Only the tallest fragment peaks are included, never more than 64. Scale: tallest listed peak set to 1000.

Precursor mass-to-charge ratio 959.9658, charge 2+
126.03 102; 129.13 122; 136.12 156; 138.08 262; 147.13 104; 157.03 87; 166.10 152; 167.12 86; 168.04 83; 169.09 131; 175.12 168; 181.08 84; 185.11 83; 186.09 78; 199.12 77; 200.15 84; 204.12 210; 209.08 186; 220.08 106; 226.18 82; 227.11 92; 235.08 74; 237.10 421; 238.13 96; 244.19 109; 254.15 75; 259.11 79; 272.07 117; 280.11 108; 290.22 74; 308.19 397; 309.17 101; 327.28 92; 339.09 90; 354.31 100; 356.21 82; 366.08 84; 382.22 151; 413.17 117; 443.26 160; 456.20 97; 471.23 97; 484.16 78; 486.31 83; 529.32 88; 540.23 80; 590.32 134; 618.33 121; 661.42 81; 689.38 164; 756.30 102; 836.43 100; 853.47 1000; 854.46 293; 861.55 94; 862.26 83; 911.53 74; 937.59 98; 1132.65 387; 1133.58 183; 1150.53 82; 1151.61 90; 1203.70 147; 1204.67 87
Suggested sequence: VHAYFAPVT[Phospho]PPPSVGGSR [highly likely, 95%] / VHAYFAPVTPPPSVGGS[Phospho]R [less likely, 5%]
The doubt is over which residue is modified.
Modified residues: phosphorylation on T9; Monoisotopic mass: 1917.9138 Da; Error: +1.7 ppm; Explained intensity: 55%; Cleavages seen: 9 of 17; Neutral mass: 1917.917 Da
Identified fragments, assuming the first:
m/z 853.47: y9
m/z 237.10: b2
m/z 308.19: b3
m/z 1132.65: y12-98
m/z 854.46: y9 isotope
m/z 209.08: a2
m/z 1133.58: y11
m/z 175.12: y1
m/z 689.38: b6
m/z 443.26: a4
m/z 136.12: immonium Y
m/z 1203.70: y13-98
m/z 590.32: a5
m/z 618.33: b5
m/z 244.19: y2-18
m/z 280.11: a3
m/z 756.30: y8
m/z 836.43: y9-17
m/z 471.23: b4
m/z 861.55: y17-98^2
m/z 157.03: y1-18
m/z 1204.67: y13-98 isotope
m/z 661.42: a6
m/z 290.22: b3-18

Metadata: Biological source: Mus musculus. MS instrument: Orbitrap Fusion Lumos. The fragment scans are low resolution (about ±0.5 m/z).